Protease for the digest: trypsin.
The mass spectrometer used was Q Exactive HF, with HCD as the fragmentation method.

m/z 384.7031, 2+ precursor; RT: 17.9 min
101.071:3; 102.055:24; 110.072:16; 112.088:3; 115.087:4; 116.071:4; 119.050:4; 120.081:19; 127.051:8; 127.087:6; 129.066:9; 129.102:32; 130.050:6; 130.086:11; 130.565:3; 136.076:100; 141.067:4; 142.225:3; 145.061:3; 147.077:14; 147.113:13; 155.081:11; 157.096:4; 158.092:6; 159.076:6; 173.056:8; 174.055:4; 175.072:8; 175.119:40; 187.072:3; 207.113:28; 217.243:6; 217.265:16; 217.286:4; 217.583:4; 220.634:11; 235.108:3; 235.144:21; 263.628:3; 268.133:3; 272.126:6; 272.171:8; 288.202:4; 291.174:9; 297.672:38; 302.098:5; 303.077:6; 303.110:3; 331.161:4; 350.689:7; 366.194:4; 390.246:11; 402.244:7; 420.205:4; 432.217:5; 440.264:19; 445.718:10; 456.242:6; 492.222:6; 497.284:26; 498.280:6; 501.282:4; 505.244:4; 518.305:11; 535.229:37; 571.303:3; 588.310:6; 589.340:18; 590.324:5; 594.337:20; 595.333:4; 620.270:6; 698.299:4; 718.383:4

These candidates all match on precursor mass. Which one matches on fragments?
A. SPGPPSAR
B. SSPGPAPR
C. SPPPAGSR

SSPGPAPR, option B.

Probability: 0.95
Peak annotations: 112.088 R-NH3 immonium, 147.077 a2, 158.092 y1-NH3, 175.072 b2, 175.119 y1, 220.634 y4++, 272.126 b3, 272.171 y2, 297.672 y6++, 440.264 y4, 497.284 y5, 594.337 y6